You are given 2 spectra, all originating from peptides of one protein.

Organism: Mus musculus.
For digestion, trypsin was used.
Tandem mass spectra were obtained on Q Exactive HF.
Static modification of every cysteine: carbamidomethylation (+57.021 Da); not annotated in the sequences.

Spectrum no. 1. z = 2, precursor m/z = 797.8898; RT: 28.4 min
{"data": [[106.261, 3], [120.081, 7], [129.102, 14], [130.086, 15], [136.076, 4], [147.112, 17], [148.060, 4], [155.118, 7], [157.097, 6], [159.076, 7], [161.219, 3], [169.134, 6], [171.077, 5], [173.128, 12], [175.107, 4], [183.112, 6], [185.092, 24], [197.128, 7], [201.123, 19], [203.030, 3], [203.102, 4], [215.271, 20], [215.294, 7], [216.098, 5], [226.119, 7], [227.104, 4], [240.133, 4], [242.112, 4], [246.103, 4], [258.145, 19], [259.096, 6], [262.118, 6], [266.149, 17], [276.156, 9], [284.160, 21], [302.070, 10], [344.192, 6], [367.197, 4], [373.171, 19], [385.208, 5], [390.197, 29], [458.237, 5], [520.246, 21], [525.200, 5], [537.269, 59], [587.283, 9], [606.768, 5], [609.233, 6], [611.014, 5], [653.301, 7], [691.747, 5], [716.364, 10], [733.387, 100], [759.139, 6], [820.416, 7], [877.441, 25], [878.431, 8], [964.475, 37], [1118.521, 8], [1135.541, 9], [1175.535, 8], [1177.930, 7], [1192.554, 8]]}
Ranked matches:
1. LSTTGGNSGSPVFNEK (99%)
Fragment assignments:
y6	733.387
y4	537.269
y9	964.475
y3	390.197
y8	877.441
int SP	185.092
y4-NH3	520.246
b3-H2O	284.160
y3-NH3	373.171
b2	201.123
y2-H2O	258.145
y1	147.112
y1-NH3	130.086
y1-H2O	129.102
a2	173.128
y6-NH3	716.364
y11	1135.541
int PVFNE	587.283
y2	276.156
y12-NH3	1175.535
y12	1192.554
y11-NH3	1118.521
y7	820.416
imm F	120.081
int PV	197.128
int TG	159.076
int SP-CO	157.097
int PV-CO	169.134
int FN	262.118
b2-H2O	183.112
int TGG	216.098
int PVFN	458.237
b4-H2O	385.208
int TT	203.102
int GSP	242.112
int TT-CO	175.107

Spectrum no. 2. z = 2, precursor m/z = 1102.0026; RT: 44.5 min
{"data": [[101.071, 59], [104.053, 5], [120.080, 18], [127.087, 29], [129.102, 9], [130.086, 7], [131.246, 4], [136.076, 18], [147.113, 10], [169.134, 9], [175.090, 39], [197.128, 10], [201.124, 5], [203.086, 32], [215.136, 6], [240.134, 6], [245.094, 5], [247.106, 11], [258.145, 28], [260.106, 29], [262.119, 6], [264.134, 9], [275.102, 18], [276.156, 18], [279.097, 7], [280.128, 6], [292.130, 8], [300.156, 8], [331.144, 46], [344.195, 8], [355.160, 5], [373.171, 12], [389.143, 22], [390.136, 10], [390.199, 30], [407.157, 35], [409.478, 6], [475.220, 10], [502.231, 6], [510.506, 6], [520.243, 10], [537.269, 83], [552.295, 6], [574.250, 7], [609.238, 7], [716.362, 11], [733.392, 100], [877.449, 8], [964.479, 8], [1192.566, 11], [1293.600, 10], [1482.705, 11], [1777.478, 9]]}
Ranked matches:
1. AMQYDLSTTGGNSGSPVFNEK (99%)
Fragment assignments:
y6	733.392
y4	537.269
imm Q	101.071
b3	331.144
a2	175.090
int QYD	407.157
b2	203.086
y3	390.199
int MQ	260.106
y2-H2O	258.145
y2	276.156
imm Y	136.076
imm F	120.080
y3-NH3	373.171
y6-NH3	716.362
y12	1192.566
y1	147.113
y4-NH3	520.243
y13	1293.600
int PV	197.128
int PV-CO	169.134
y1-H2O	129.102
int QY-CO	264.134
y8	877.449
int QY	292.130
y9	964.479
int PVF	344.195
int YD	279.097
b5	609.238
y1-NH3	130.086
int FN	262.119
int LS	201.124
imm M	104.053

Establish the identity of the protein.
Glutamyl endopeptidase (sspA, P0C1U8, Staphylococcus aureus).

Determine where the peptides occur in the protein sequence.
AMQYDLSTTGGNSGSPVFNEK (225-245), LSTTGGNSGSPVFNEK (230-245).

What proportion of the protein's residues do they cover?
Out of 336 residues, 21; that is 6%.